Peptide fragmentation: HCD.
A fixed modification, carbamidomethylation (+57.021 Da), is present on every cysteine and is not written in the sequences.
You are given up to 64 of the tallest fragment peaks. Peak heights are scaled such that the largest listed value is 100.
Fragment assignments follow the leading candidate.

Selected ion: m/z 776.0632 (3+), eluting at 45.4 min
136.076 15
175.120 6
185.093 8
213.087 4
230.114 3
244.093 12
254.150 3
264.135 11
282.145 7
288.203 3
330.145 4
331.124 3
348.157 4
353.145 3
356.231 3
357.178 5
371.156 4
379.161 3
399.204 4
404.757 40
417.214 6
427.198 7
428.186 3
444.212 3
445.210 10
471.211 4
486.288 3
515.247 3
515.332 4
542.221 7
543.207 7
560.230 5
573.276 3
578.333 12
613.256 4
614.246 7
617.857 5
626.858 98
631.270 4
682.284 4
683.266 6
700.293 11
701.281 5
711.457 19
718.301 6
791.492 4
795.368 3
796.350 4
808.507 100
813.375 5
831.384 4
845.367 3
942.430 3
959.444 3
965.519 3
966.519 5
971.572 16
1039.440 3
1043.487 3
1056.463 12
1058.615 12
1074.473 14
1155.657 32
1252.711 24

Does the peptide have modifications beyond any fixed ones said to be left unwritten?
No.

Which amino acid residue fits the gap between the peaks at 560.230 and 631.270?
Difference 71.040, in line with alanine (A) (residue mass 71.037).

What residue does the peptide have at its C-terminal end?
R = arginine.

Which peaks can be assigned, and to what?
y1+ 175.120; y2+ 288.203; y4+ 515.332; y6+ 711.457; y6++ 356.231; y7+ 808.507; y7++ 404.757; y8+ 971.572; y8++ 486.288; y10+ 1155.657; y10++ 578.333; y11+ 1252.711; y11++ 626.858; b2+ 230.114; b5+ 445.210; b6+ 560.230; b7+ 631.270; b8+ 718.301; b9+ 831.384; b10+ 959.444; b11+ 1074.473; y11-H2O++ 617.857; b2-NH3+ 213.087; b4-NH3+ 371.156; b5-H2O+ 427.198; b6-H2O+ 542.221; b6-NH3+ 543.207; b7-H2O+ 613.256; b7-NH3+ 614.246; b8-H2O+ 700.293; b8-NH3+ 701.281; b9-H2O+ 813.375; b10-NH3+ 942.430; b11-H2O+ 1056.463; internal-PS 185.093; internal-QD 244.093; internal-PPS-H2O 264.135; internal-PPS 282.145; internal-PSY-H2O 330.145; internal-SAGD 331.124; internal-PSY 348.157; internal-LQD 357.178; internal-SLQD 444.212; immonium Y 136.076

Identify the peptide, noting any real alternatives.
{"QTSAGDASLQDPPSYPPVQVIR": "99%"}

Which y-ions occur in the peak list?
y1, y2, y4, y6, y7, y8, y10 and y11.

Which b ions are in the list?
b2, b5, b6, b7, b8, b9, b10 and b11.

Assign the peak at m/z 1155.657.
It is y10+ at m/z 1155.657: the last 10 residues (PSYPPVQVIR), charge 1+.